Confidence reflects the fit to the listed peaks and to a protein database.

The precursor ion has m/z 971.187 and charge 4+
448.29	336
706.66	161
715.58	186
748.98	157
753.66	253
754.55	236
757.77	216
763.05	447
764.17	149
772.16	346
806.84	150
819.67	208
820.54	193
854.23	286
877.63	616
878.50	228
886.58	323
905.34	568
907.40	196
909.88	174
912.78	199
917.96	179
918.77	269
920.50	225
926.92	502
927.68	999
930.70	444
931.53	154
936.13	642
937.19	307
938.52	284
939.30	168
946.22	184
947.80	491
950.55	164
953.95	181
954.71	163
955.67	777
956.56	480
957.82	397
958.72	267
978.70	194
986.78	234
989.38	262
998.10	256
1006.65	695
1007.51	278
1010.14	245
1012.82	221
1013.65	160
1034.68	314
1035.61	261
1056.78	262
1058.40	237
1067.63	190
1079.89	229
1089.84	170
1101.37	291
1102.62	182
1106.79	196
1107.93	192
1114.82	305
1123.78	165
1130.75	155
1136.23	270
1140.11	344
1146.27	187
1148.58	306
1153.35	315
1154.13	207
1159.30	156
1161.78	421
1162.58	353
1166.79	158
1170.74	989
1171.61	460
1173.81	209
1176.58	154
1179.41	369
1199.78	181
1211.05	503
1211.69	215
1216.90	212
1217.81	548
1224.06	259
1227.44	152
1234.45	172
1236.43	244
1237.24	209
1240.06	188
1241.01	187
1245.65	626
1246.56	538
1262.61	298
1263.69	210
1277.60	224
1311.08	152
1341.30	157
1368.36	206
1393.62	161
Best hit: DVSENTEYDKM(ox)TIQTVTADSIMMNNEDNDITLSK
Match probability: 0.95
PTMs: oxidation on M11
Theoretical neutral mass: 3880.7176 Da
Bond coverage: 15 of 33
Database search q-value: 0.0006
Measured neutral mass: 3880.719 Da
Order taken from the database: D1-Y8, D9-M11, A18-I21, D27-I30, T31-K34
Fragment ions: 448.29 -> y4, 715.58 -> b12^2, 772.16 -> b13^2, 886.58 -> b15^2, 905.34 -> y8, 936.13 -> b16^2, 938.52 -> b8, 986.78 -> b17^2, 1006.65 -> y18^2, 1034.68 -> y9, 1035.61 -> y9 isotope, 1106.79 -> y20^2, 1148.58 -> y10, 1170.74 -> y21^2, 1179.41 -> b21^2, 1262.61 -> y11, 1263.69 -> y11 isotope, 1277.60 -> y23^2, 1393.62 -> y12

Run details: Sample details: run type: fraction series; organism: Methanosaeta and Candidatus Velamenicoccus archaeovorus (enrichment culture); material: cells; medium: methanogenic medium with limonene as carbon source; fraction: gel slice 02. Digestion: trypsin. Which instrument and fragmentation? LTQ Orbitrap Velos and CID. Fragment masses are of low resolution, good to about 0.5 m/z.